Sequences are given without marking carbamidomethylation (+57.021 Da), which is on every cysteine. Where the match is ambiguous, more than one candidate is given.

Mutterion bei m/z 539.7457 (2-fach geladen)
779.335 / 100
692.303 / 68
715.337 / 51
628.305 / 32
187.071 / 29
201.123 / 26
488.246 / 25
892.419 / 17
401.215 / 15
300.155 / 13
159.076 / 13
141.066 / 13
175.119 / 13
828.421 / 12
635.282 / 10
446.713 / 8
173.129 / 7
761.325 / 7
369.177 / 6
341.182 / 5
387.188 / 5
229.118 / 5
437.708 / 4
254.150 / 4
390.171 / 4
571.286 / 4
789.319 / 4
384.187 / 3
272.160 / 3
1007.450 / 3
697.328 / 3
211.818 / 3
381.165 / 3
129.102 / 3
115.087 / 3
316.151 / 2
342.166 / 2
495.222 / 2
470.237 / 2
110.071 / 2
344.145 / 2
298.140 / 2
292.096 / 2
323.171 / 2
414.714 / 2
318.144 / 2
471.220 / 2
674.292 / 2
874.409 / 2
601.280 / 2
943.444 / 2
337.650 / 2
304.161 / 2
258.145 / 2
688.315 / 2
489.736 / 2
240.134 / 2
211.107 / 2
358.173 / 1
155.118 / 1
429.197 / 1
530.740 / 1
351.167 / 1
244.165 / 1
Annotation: 779.335: y7, 692.303: y6, 715.337: y7-CH4SO, 628.305: y6-CH4SO, 187.071: b2, 201.123: int. LS, 488.246: y4, 892.419: y8, 401.215: y3, 300.155: b3, 159.076: a2, 175.119: y1, 828.421: y8-CH4SO, 635.282: y5, 446.713: y8(2+), 173.129: int. LS-CO, 761.325: y7-H2O, 369.177: b4-H2O, 387.188: b4, 229.118: int. DL, 437.708: y8-H2O(2+), 390.171: y7(2+), 571.286: y5-CH4SO, 384.187: y3-NH3, 272.160: a3, 1007.450: y9, 381.165: y7-H2O(2+), 316.151: int. DLS, 495.222: y9-H2O(2+), 470.237: y4-H2O, 298.140: int. DLS-H2O, 292.096: int. SGM(ox), 414.714: y8-CH4SO(2+), 318.144: y5(2+), 471.220: y4-NH3, 674.292: y6-H2O, 874.409: y8-H2O, 943.444: y9-CH4SO, 337.650: y6-H2O(2+), 304.161: y2, 258.145: int. LSG, 240.134: int. LSG-H2O, 358.173: y7-CH4SO(2+), 530.740: p-H2O(2+)
Candidate sequences:
1) ADLSGM(ox)SPER (99%)
Modified residues: oxidation on M6 | Molecular formula: C42H71N13O18S | Theoretical neutral mass: 1077.4761 Da | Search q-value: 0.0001 | Source protein: Leukocyte elastase inhibitor (Serpinb9, O08797) | Protein positions: 298-307 | Taxon: Mus musculus | Measured neutral mass: 1077.477 Da | Order taken from the database: none

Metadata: Species: Mus musculus. Conditions of this sample: strain: T. gondii ME49 expressing GFP and luciferase; material: bone marrow-derived dendritic cells; treatment: Toxoplasma gondii infection; time: 2 h post-infection. The peptides result from digestion with trypsin. Spectra from Q Exactive HF, fragmentation method HCD.